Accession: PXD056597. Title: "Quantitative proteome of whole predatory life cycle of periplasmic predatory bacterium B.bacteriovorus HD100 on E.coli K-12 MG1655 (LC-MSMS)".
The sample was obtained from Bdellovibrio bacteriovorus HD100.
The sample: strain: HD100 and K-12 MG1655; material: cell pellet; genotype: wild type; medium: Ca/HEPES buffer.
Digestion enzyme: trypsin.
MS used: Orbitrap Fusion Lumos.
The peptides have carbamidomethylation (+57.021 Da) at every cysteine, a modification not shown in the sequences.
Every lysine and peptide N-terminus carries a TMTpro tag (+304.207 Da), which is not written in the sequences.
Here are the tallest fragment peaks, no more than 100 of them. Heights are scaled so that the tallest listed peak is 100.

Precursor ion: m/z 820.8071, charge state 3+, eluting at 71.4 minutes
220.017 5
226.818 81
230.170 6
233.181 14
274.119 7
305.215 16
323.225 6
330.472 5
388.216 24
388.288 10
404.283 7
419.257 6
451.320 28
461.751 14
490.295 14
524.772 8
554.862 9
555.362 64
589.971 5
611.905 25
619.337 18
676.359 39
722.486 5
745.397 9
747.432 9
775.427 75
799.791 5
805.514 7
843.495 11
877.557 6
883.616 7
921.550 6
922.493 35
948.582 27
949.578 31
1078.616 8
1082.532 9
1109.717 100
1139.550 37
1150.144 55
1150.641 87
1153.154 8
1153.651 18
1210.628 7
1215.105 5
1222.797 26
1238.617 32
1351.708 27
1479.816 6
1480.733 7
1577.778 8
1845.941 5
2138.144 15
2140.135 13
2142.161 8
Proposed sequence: GGAEGVFCGVLPEKK - confident
PTMs: only the fixed ones
Formula: C92[13C]21H185N21[15N]6O30S
Theoretical neutral mass: 2459.4028 Da
Precursor mass error: -1.4 ppm
Matched intensity: 53%
Protein match: Asparaginase (Bd2485, Q6MKB9)
Protein's organism: Bdellovibrio bacteriovorus
Order not shown by the fragments: G1-G2, P12-E13
Labelled peaks: 1109.72 = y4, 775.43 = b6, 555.36 = y4++, 676.36 = b5, 1139.55 = b9, 922.49 = b7, 1238.62 = b10, 451.32 = y1, 1351.71 = b11, 1222.80 = y5, 611.91 = y5++, 619.34 = b4, 305.22 = tag ion, 490.30 = b3, 843.50 = y9++, 747.43 = a6, 1082.53 = b8, 883.62 = y2, 1210.63 = a10, 921.55 = y11++, 419.26 = b2